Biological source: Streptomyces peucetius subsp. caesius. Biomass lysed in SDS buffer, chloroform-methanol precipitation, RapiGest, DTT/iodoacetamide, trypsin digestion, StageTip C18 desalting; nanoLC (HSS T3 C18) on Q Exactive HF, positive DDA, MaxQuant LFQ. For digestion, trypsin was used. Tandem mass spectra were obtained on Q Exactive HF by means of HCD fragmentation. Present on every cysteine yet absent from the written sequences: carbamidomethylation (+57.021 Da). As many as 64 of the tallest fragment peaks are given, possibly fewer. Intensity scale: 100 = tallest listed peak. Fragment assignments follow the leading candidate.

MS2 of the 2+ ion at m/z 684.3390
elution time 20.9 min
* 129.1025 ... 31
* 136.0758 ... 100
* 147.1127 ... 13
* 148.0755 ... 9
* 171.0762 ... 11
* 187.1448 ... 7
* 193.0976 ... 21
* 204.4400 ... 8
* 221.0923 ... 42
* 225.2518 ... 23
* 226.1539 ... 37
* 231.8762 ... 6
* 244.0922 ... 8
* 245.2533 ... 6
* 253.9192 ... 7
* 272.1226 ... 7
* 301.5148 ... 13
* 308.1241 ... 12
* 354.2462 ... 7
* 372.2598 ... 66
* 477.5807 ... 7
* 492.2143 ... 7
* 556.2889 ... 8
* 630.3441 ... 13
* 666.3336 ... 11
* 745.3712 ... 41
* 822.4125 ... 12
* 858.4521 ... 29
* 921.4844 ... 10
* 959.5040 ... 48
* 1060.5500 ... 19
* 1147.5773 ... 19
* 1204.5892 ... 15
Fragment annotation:
147.1127	y1 +K
372.2598	y3 +PK
630.3441	y5 +EE
745.3712	y6 +D
858.4521	y7 +I
959.5040	y8 +T
1060.5500	y9 +T
1147.5773	y10 +S
221.0923	b2 +YG
308.1241	b3 +S
129.1025	y1-H2O
354.2462	y3-H2O
193.0976	a2
226.1539	int PK
136.0758	Y immonium
Best candidate: YGSTTIDEEPKK
Match confidence: 0.99
Modifications: none; Monoisotopic mass: 1366.6616 Da; Mass error: +1.3 ppm; Matched intensity: 74%; Bond coverage: 8 of 11